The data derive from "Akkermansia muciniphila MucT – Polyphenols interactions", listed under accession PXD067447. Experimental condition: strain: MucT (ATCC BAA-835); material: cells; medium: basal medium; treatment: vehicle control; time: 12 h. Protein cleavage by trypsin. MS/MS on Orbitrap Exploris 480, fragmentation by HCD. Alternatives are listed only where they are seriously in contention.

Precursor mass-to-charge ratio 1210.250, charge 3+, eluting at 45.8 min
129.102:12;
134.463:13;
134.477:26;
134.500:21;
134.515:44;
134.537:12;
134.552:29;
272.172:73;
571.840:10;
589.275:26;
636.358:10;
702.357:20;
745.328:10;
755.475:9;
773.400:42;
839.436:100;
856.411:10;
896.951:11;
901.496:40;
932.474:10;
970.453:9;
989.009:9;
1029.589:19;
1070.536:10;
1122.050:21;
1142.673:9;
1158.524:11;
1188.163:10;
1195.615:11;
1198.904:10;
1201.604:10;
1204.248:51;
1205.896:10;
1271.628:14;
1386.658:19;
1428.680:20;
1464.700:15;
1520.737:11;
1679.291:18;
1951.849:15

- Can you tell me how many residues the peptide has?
  Its length is 32 residues.

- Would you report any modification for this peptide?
  No, none.

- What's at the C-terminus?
  It is arginine (R).

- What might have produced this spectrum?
  NVNREGWNTSIDCYLADGGYEELKKALGMEPR, 99%

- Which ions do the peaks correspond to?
  y2: 272.172
y5: 589.275
y6: 702.357
y7: 773.400
y8: 901.496
y9: 1029.589
y10: 1142.673
y10^2: 571.840
y11^2: 636.358
y15^2: 839.436
y16^2: 896.951
y17^2: 932.474
y18^2: 989.009
y19^2: 1070.536
y20^2: 1122.050
b7: 856.411
b8: 970.453
b10: 1158.524
b11: 1271.628
b12: 1386.658
b13^2: 745.328
b17: 1951.849
b25^2: 1428.680
b27^2: 1520.737
b30^2: 1679.291
p-H2O^3: 1204.248

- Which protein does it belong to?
  NADH dehydrogenase (Quinone) (Amuc_1612, B2ULY8), residues 22 to 53.

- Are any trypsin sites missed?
  The enzyme failed to cut after R4, K24 and K25, giving a count of 3.